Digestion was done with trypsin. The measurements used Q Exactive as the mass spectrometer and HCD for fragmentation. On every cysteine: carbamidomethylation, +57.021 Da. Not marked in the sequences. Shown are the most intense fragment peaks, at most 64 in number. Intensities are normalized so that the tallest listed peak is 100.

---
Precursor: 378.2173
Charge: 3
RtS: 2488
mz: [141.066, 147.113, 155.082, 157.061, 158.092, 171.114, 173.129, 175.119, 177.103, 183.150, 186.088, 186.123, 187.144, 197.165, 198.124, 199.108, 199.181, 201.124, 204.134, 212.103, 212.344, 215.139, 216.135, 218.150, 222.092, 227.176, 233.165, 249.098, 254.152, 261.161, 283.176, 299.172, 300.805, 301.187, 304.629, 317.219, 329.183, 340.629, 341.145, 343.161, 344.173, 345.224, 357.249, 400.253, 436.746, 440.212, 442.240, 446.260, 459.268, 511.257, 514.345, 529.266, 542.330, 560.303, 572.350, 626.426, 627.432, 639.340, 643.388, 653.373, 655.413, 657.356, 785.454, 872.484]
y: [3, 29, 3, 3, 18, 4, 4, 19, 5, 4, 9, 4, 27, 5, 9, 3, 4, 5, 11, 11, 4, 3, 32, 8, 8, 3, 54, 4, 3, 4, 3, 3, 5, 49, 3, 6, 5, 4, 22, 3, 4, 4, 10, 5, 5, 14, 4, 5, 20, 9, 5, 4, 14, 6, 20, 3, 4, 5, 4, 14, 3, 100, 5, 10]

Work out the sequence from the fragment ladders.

Precursor (3+) at m/z 378.2173: neutral mass 1131.630 Da.

y ions read from the C-terminal end; the starting point is water plus a proton (19.018):
y1 147.113: +128.095 = K
y2 218.150: +71.037 = A
y3 317.219: +99.069 = V
y4 446.260: +129.041 = E
y5 560.303: +114.043 = N
y6 657.356: +97.053 = P
y7 785.454: +128.098 = K
y8 872.484: +87.030 = S
Difference between MH+ and the last y ion: 260.15 = perhaps F + L/I (order unknown)

What the steps support is (260.15 Da)SKPNEVAK; they leave the rest open.

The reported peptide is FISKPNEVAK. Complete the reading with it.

The gap of 260.15 is FI, calculated 260.152.
The peptide's calculated mass is 1131.629 Da.

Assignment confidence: 99%
Assigned peaks: 147.11 is y1, 201.12 is y2-17, 218.15 is y2, 233.17 is a2, 261.16 is b2, 317.22 is y3, 329.18 is y6(2+), 341.15 is internal PNE, 343.16 is internal NEV, 436.75 is y8(2+), 440.21 is internal PNEV, 446.26 is y4, 560.30 is y5, 657.36 is y6, 785.45 is y7, 872.48 is y8